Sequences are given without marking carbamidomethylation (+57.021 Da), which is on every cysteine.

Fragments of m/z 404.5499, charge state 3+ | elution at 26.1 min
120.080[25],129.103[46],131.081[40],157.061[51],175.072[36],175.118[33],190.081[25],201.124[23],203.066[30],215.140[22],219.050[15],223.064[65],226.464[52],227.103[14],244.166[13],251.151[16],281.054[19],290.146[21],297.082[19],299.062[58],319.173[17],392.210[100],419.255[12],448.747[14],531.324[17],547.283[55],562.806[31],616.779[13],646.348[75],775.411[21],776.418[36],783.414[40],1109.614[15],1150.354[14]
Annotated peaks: {"392.210": "y7^2+", "646.348": "y6", "547.283": "y5", "783.414": "y7", "175.072": "a2", "175.118": "y1", "562.806": "y10^2+", "203.066": "b2", "319.173": "y3", "448.747": "y8^2+"}
What it could be:
#1 SDLIHVEVSGR	secure, 99%
PTMs: none
Elemental formula: C51H86N16O18
Cleavages seen: 8 of 10

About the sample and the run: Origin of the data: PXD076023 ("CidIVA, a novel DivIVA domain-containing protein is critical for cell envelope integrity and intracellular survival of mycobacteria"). Recorded for this sample: organism: Mycobacterium smegmatis; material: cell lysate immunoprecipitate; treatment: anti-FLAG pull-down; time: 12 h growth. Proteins were cut into peptides with trypsin. Measured on orbitrap (HCD).